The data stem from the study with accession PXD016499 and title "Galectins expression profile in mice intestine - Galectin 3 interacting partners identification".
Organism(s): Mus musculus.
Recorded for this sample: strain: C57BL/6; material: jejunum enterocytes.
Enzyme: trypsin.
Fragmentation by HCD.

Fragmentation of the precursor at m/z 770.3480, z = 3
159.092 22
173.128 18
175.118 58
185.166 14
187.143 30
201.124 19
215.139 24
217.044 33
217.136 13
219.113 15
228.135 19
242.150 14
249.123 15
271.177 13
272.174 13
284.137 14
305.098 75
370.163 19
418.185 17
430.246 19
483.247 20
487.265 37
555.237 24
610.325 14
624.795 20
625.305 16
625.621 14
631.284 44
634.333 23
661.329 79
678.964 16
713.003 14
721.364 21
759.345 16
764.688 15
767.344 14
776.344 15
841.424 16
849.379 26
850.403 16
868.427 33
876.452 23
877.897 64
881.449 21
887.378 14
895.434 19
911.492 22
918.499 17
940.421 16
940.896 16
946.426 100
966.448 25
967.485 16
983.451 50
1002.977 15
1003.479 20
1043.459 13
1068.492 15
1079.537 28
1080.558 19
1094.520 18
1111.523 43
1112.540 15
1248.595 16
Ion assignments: 159.092 (imm. W) | 284.137 (int PW) | 305.098 (b2) | 418.185 (b3) | 430.246 (y3) | 487.265 (y4) | 555.237 (b4) | 624.795 (y10(2+)) | 631.284 (y16(3+)) | 634.333 (y5) | 721.364 (y6) | 759.345 (b6) | 767.344 (y13-NH3(2+)) | 849.379 (y14(2+)) | 868.427 (y7) | 877.897 (y15(2+)) | 887.378 (b7) | 946.426 (y16(2+)) | 966.448 (y8-NH3) | 983.451 (y8) | 1002.977 (y17(2+)) | 1003.479 (y17(2+) isotope) | 1043.459 (b9-H2O) | 1068.492 (y18(2+)) | 1111.523 (y9) | 1248.595 (y10)
Possible peptides:
1) (+42.01)-MMIHGFQSSHQDFSFGPWK - 99%
Elemental formula: C106H145N27O28S2
Calculated mass: 2308.0194 Da
Taxon: Mus musculus